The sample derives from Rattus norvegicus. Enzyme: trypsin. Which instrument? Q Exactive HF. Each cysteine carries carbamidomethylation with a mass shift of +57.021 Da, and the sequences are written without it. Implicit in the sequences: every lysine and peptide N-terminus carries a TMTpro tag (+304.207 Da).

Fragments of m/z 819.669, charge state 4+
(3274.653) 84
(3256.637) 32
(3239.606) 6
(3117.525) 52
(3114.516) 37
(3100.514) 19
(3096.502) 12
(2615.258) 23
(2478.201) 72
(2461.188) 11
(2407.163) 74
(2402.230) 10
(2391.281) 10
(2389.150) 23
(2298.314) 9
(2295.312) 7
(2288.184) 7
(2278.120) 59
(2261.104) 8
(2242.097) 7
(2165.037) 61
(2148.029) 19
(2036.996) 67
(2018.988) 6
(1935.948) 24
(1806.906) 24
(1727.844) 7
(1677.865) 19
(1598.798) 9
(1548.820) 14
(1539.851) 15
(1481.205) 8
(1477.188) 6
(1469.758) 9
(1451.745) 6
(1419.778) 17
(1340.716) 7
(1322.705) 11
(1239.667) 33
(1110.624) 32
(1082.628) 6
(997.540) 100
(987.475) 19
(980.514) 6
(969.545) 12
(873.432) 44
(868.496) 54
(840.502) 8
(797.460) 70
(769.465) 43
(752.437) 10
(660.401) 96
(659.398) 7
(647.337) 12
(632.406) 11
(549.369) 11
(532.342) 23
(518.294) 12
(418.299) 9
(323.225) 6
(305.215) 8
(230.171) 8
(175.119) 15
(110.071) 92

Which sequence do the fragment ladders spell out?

The neutral mass is 3274.647 Da for the 4+ precursor at m/z 819.669.

y series, read from the C-terminus, starting from water plus a proton (19.018):
y1 175.119: +156.101 = R
y? 518.294: +343.175 = a gap, not read here
y? 647.337: +129.043 = E
y? 873.432: +226.095 = a gap, perhaps E + P
y? 987.475: +114.043 = N
y? 1419.778: +432.303 = K(+304.21)
y? 1548.820: +129.042 = E
y? 1677.865: +129.045 = E
y? 1806.906: +129.041 = E
y? 1935.948: +129.042 = E
y? 2036.996: +101.048 = T
MH+ minus the last y ion: 1238.66 = a gap, not read here

With a proton (1.007) as the starting point, the b ladder from the N-terminus reads:
b1 418.299: +417.292 = L/I with the terminal +304.21
b2 532.342: +114.043 = N
b3 660.401: +128.059 = Q
b4 797.460: +137.059 = H
b5 868.496: +71.036 = A
b6 997.540: +129.044 = E
b7 1110.624: +113.084 = L/I
b8 1239.667: +129.043 = E
b9 1340.716: +101.049 = T
b10 1469.758: +129.042 = E
b11 1598.798: +129.040 = E
b12 1727.844: +129.046 = E

Partial sequence: LNQHAELETEEEEKN[226.095]E[343.175]R. Each L may be isoleucine.

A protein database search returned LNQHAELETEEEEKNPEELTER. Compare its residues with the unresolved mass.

The gap of 226.095 is PE, calculated 226.095.
The gap of 343.175 is LTE, calculated 343.174.
The whole peptide comes to 3274.645 Da, against 3274.647 measured.

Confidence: 99%
Assignments:
ion	m/z
y1+	175.119
y4+	518.294
y5+	647.337
y7+	873.432
y8+	987.475
y9+	1419.778
y10+	1548.820
y11+	1677.865
y12+	1806.906
y13+	1935.948
y14+	2036.996
b1+	418.299
b2+	532.342
b3+	660.401
b4+	797.460
b5+	868.496
b6+	997.540
b7+	1110.624
b8+	1239.667
b9+	1340.716
b10+	1469.758
b11+	1598.798
b12+	1727.844
y14-H2O+	2018.988
y15-H2O+	2148.029
y16-H2O+	2261.104
y18-H2O+	2461.188
b6-NH3+	980.514
b9-H2O+	1322.705
b10-H2O+	1451.745
a3+	632.406
a4+	769.465
a5+	840.502
a6+	969.545
a7+	1082.628
immonium H	110.071
whole tag	305.215